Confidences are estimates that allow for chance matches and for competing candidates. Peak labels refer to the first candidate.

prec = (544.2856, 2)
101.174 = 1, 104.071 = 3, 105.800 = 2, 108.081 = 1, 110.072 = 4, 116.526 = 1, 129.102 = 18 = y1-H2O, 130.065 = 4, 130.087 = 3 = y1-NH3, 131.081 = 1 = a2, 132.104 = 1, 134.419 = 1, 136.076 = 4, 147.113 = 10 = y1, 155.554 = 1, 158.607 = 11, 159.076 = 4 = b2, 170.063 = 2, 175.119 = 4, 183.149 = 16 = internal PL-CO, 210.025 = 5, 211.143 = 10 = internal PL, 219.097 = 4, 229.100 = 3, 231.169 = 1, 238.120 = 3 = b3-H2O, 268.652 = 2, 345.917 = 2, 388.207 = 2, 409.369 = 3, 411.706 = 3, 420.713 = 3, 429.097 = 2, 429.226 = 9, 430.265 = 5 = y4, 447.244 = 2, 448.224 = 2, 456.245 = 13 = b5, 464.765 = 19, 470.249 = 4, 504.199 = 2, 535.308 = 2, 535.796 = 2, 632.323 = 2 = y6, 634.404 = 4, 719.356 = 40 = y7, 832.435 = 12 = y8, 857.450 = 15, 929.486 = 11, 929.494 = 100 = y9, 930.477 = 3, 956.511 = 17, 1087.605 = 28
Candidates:
1) ASPLSSDSPVK (99%)
Chemical formula: C46H78N12O18
Calculated mass: 1086.5557 Da
Precursor error: +0.9 ppm
Bond coverage: 6 of 10
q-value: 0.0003
From protein: C2 domain-containing protein 2 (C2CD2, Q9Y426)
Location: 434-444
Residues the ladder does not order: A1-S2, S6-D7, S8-V10

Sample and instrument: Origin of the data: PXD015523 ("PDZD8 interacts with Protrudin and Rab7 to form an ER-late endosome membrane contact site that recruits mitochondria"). The sample is from Homo sapiens. Conditions of this sample: strain: HCT116; material: cells; treatment: DSP crosslinking; extract: immunoprecipitation, on-bead tryptic digest. The digestion used trypsin. Measured on Q Exactive Plus. Fragment m/z values are singly charged equivalents where a charge could be assigned, and as recorded otherwise.